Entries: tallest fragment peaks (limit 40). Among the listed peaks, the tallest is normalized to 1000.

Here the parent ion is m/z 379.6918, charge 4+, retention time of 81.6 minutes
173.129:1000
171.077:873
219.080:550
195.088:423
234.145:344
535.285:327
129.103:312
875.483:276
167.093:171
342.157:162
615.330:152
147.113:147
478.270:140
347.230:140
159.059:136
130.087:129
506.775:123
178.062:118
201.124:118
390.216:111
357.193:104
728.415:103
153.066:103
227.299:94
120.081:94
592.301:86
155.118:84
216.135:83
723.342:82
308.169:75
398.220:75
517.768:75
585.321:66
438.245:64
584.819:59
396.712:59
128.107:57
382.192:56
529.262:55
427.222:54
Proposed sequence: DMTVGHFIHMLSK
Conf.: 99%
Other possibilities: none in contention
Calculated mass: 1514.7374 Da; Matched intensity: 75%; Bond coverage: 10 of 12; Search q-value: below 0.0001; Measured neutral mass: 1514.738 Da; Order not fixed by the main ion series: D1-T3
Peak identities: [(173.13, "int. TV-CO"), (219.08, "a2"), (195.09, "int. GH"), (234.15, "y2"), (535.29, "y9++"), (129.10, "y1-H2O"), (875.48, "y7"), (167.09, "int. GH-CO"), (342.16, "int. GHF"), (615.33, "y5"), (147.11, "y1"), (478.27, "y4"), (347.23, "y3"), (130.09, "y1-NH3"), (506.78, "y8++"), (201.12, "int. TV"), (390.22, "y10+++"), (357.19, "y9+++"), (728.42, "y6"), (120.08, "Imm-F"), (216.14, "y2-H2O"), (308.17, "y5++"), (398.22, "int. HFI"), (585.32, "y10++ 13C"), (438.25, "y7++"), (584.82, "y10++"), (382.19, "int. IHM"), (529.26, "int. FIHM")]

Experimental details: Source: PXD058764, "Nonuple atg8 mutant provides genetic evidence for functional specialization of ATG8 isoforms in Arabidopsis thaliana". Organism(s): Arabidopsis thaliana. Experimental condition: strain: Col-0; material: seedlings, 7-day-old; extract: streptavidin pull-down of biotinylated proteins, on-bead trypsin digest. Enzymatic digestion was performed using trypsin. The measurements used Orbitrap Exploris 480 as the mass spectrometer and HCD for fragmentation.